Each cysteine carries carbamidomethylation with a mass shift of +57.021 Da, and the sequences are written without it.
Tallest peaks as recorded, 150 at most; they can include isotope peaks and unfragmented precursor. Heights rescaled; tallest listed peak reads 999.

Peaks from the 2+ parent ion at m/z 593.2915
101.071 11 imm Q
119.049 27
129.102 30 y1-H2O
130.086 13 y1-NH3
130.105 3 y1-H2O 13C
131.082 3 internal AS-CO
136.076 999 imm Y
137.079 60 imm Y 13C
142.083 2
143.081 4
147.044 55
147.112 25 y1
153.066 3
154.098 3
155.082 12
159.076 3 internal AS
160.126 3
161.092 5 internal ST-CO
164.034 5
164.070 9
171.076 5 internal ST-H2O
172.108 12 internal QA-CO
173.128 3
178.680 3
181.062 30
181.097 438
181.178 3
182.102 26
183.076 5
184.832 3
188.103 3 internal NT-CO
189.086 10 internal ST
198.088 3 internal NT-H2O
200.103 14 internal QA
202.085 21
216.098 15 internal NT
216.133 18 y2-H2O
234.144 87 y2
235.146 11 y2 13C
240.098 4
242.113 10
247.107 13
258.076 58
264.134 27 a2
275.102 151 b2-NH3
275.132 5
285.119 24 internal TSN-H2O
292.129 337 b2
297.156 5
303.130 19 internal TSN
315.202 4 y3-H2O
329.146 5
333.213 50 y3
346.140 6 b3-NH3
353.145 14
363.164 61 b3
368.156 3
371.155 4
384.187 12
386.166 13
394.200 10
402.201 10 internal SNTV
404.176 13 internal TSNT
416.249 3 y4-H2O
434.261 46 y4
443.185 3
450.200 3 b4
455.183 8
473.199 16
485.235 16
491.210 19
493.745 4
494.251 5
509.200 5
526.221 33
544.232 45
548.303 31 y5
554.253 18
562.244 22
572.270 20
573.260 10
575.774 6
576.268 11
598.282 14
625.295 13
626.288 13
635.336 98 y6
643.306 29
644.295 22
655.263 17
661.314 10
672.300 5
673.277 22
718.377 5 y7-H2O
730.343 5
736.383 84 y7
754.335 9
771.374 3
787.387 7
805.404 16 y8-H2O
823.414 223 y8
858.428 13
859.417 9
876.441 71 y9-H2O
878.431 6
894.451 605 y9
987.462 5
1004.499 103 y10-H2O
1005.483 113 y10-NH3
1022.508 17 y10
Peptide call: YQASTSNTVSK
Match confidence: 99%
Elemental formula: C49H80N14O20 | Monoisotopic mass: 1184.5673 Da | Explained intensity: 73% | Protein's organism: Homo sapiens | Neutral mass: 1184.568 Da | Residues the ladder does not order: none

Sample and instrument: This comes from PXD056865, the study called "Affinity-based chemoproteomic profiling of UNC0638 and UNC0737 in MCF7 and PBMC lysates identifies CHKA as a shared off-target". The specimen is from Homo sapiens. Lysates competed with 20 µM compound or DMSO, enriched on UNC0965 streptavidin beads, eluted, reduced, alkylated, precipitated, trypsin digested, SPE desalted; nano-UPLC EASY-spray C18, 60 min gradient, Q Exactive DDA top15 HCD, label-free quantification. Sample conditions: strain: peripheral blood mononuclear cells; material: whole cell lysate; extract: affinity pull-down on immobilised UNC0965 (biotinylated UNC0638). Digestion: trypsin. Instrument: Q Exactive. Multiply charged fragments may be listed at their singly charged m/z, since the data were charge-deconvoluted.